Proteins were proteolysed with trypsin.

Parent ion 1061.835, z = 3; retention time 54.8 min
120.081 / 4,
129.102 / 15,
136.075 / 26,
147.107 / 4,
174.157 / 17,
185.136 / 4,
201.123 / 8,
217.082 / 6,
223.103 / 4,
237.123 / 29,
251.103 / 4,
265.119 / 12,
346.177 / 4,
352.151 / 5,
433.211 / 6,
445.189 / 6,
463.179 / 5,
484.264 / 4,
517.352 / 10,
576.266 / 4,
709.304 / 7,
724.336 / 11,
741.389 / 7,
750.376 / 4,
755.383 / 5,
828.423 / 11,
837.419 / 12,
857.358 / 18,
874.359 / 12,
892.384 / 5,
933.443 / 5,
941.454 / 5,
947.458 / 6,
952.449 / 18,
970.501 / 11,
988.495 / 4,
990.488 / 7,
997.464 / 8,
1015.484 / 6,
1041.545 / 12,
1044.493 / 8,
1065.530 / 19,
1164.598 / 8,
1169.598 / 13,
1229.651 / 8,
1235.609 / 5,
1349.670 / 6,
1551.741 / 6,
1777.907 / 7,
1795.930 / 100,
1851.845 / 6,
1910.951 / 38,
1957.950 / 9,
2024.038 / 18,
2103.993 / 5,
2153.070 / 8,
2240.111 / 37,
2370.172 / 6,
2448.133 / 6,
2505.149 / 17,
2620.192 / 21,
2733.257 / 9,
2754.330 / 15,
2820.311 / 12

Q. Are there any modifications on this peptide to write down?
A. None to report.

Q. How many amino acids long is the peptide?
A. Residue count: 28.

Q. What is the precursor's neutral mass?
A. It is 3182.483 Da, since (m/z − 1.00728) × 3 gives that value.

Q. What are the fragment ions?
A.
| m/z | ion |
|---|---|
| 136.08 | imm. Y |
| 2620.19 | y23 |
| 1065.53 | y9 |
| 952.45 | y8 |
| 2505.15 | y22 |
| 837.42 | y7 |
| 2820.31 | y25 |
| 724.34 | y6 |
| 2733.26 | y24 |
| 1164.60 | y10 |
| 201.12 | b2 |
| 1349.67 | y12 |
| 1851.85 | y16 |
| 433.21 | b4-H2O |
| 2448.13 | y21 |
| 1551.74 | y14 |
| 120.08 | imm. F |
| 346.18 | b3-H2O |

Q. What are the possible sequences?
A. ISYSLDGGYTFQHYSDNAVLDINSSNFR, 0.90

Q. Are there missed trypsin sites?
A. Zero missed sites.